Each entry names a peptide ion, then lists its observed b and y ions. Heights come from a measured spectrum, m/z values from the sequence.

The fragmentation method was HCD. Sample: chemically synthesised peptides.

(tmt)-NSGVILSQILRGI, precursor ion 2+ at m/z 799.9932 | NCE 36
344.213 | 71 <b1>
345.224 | 14 <y3>
431.245 | 29 <b2>
488.267 | 43 <b3>
587.335 | 86 <b4>
700.419 | 100 <b5>
705.935 | 100 <b11^2+>
734.446 | 14 <b12^2+>
786.483 | 43 <y7>
813.503 | 57 <b6>
899.567 | 43 <y8>
900.535 | 29 <b7>
1012.651 | 43 <y9>
1028.594 | 29 <b8>
1141.678 | 14 <b9>
1168.741 | 29 <y11>
1255.773 | 29 <y12>

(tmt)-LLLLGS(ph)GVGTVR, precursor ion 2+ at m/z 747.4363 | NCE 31
175.119 | 59 <y1>
274.187 | 11 <y2>
343.254 | 100 <b1>
375.235 | 6 <y3>
432.257 | 21 <y4>
456.338 | 81 <b2>
531.325 | 4 <y5>
569.422 | 67 <b3>
588.346 | 50 <y6>
682.506 | 43 <b4>
739.528 | 10 <b5>
925.450 | 3 <y9>
1038.534 | 3 <y10>
1062.616 | 3 <b8>

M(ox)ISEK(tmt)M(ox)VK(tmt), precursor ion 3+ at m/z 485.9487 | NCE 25
261.127 | 15 <b2>
311.693 | 2 <y3^2+>
348.159 | 4 <b3>
376.276 | 26 <y1>
417.733 | 8 <b5^2+>
475.344 | 10 <y2>
490.322 | 12 <y4^2+>
491.251 | 5 <b6^2+>
540.785 | 4 <b7^2+>
554.844 | 17 <y5^2+>
598.360 | 100 <y6^2+>
622.380 | 9 <y3>
654.902 | 6 <y7^2+>